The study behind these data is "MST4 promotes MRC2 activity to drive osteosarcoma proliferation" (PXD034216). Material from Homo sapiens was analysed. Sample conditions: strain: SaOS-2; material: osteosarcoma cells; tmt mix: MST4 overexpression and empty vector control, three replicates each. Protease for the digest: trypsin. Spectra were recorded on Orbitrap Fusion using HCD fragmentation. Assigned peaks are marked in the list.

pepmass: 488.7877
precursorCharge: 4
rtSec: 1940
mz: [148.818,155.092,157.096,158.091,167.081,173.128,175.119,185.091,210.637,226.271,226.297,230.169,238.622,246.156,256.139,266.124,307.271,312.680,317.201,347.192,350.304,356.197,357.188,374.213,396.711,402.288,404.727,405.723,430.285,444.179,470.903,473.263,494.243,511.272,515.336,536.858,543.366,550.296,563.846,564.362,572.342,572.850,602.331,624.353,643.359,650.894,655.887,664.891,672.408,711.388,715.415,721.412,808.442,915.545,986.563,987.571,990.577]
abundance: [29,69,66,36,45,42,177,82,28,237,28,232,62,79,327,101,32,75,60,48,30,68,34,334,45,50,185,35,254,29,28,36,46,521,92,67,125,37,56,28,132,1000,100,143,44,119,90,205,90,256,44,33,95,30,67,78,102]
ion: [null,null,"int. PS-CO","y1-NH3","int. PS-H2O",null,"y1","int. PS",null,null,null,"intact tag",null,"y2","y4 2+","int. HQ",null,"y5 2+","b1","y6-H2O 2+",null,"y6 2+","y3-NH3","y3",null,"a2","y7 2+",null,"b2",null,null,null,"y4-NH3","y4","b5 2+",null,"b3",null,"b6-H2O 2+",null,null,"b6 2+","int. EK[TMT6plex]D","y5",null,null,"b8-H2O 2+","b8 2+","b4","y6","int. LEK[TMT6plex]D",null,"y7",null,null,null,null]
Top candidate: [TMT6plex]-SILEK[TMT6plex]DPSIHQAR 99%
Modifications: a TMT 6/10/11-plex tag on the N-terminus and a TMT 6/10/11-plex tag on K5 | Calculated mass: 1951.1257 Da | Bond coverage: 12 of 12 | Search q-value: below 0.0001 | From protein: Tetratricopeptide repeat protein 1 (TTC1, Q99614) | Residues: 214-226 | Species: Homo sapiens | Observed mass: 1951.122 Da | Residues whose order the peaks leave open: none